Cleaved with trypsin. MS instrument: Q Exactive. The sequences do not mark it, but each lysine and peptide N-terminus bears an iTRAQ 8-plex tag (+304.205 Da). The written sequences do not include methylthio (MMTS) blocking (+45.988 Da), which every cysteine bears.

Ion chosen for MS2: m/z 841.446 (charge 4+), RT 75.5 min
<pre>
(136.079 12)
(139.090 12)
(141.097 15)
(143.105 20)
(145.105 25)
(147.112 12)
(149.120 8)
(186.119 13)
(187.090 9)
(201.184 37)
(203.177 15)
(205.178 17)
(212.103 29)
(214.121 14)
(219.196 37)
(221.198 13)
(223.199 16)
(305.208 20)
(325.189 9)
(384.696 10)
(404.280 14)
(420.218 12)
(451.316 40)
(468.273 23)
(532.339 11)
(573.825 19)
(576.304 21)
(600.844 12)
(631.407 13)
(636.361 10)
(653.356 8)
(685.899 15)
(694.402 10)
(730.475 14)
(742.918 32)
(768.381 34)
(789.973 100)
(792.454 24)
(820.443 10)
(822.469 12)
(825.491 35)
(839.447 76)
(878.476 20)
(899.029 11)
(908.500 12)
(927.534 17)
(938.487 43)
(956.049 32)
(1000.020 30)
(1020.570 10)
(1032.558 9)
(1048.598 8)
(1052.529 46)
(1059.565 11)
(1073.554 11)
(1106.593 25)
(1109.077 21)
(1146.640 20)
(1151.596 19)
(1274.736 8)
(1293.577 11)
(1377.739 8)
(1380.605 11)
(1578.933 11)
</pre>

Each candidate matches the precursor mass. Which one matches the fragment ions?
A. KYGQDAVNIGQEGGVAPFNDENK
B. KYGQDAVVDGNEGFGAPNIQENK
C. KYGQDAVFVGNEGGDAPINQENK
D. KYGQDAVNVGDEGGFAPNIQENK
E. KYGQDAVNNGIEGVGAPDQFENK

KYGQDAVNVGDEGGFAPNIQENK, choice D. Looking at matched b and y ions, we get 6 for A, 12 for B, 10 for C, 15 for D and 6 for E.

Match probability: 99%
Annotation: y1 = 451.316; y3 = 694.402; y4 = 822.469; y5²⁺ = 468.273; y7 = 1146.640; y7²⁺ = 573.825; b5²⁺ = 600.844; b6²⁺ = 636.361; b7²⁺ = 685.899; b8²⁺ = 742.918; b9²⁺ = 792.454; b11²⁺ = 878.476; b14²⁺ = 1000.020; b15²⁺ = 1073.554; b16²⁺ = 1109.077; y6-NH3 = 1032.558; PNI internal = 325.189